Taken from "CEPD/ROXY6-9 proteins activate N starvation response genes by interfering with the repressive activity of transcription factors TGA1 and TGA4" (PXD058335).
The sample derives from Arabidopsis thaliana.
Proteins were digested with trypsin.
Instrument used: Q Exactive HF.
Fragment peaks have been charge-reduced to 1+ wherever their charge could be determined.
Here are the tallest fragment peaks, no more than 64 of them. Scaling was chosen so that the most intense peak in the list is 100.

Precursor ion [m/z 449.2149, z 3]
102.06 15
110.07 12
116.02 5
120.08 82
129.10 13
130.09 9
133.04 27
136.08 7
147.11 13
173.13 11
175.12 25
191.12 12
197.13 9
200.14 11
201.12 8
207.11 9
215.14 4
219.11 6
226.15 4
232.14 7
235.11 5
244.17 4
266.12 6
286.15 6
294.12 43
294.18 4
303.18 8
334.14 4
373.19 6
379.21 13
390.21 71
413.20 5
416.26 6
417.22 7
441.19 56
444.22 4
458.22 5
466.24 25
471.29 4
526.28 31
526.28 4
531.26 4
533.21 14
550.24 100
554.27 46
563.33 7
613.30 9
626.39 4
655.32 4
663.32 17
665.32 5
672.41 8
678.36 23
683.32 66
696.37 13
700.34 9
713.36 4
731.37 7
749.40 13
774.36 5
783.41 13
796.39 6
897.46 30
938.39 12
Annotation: immonium E 102.06, immonium H 110.07, immonium F 120.08, immonium C(cam) 133.04, y1+ 175.12, a3+ 266.12, y2-NH3+ 286.15, b3+ 294.12, y2+ 303.18, y3-NH3+ 373.19, y3+ 390.21, a4+ 413.20, b4+ 441.19, y7-H2O++ 444.22, a5+ 526.28, y4-NH3+ 533.21, y4+ 550.24, b5+ 554.27, a6+ 655.32, y5+ 663.32, b6+ 683.32, y6-H2O+ 774.36, b7+ 796.39
Interpretation: (fo)-GAHFIELC(cam)SQR
Conf.: strong, 85%
Elemental formula: C57H88N18O18S | Monoisotopic mass: 1344.6245 Da | Matched intensity: 64% | Bonds covered: 8 of 10 | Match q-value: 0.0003 | Residues the ladder does not order: G1-H3